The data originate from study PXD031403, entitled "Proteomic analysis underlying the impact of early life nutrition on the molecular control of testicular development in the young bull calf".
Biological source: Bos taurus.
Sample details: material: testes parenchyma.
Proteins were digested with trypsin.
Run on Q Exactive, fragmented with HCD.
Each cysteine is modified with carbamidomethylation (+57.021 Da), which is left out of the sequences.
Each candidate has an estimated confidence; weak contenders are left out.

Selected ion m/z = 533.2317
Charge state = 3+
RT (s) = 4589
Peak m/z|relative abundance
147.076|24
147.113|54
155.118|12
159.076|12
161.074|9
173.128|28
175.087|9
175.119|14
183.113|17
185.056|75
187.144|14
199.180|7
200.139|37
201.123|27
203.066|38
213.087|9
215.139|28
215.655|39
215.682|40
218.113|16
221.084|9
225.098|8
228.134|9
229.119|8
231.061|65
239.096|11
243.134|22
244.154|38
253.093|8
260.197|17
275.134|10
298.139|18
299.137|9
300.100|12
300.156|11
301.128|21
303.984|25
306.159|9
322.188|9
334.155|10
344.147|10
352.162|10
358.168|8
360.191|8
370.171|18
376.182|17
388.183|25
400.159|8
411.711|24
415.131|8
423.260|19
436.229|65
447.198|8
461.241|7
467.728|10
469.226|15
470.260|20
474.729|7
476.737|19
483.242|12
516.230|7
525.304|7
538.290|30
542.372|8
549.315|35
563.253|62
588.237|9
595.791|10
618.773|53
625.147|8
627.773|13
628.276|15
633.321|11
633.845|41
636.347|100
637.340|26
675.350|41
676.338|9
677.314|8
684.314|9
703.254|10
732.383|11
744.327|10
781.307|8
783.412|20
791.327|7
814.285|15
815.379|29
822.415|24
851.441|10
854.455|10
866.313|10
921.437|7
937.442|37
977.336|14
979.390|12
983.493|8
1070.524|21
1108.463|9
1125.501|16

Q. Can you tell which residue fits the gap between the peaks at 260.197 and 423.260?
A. The spacing comes out at 163.063. That corresponds to tyrosine (Y), residue mass 163.063.

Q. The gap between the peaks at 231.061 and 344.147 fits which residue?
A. For a gap of 113.086, the match is leucine or isoleucine (L/I), with residue mass 113.084.

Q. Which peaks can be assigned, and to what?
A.
147.113	y1
260.197	y2
423.260	y3
538.290	y4
675.350	y5
822.415	y6
411.711	y6^2+
937.442	y7
469.226	y7^2+
1125.501	y9
563.253	y9^2+
627.773	y10^2+
684.314	y11^2+
231.061	b2
344.147	b3
1108.463	y9-NH3
618.773	y10-H2O^2+
203.066	a2
300.156	LEG internal
400.159	DFH internal
628.276	y10^2+ M+1

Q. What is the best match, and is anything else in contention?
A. DDLEGMDFHDYLK [firm, 99%]
Another precursor seems to contribute: NLYHSEAFSINFR (3+, m/z 533.26): y1 175.119, b2 228.134, y2 322.188, y3 436.229, y4 549.315, y5 636.347, b6 744.327, y6 783.412, y7 854.455, y8 983.493, y9 1070.524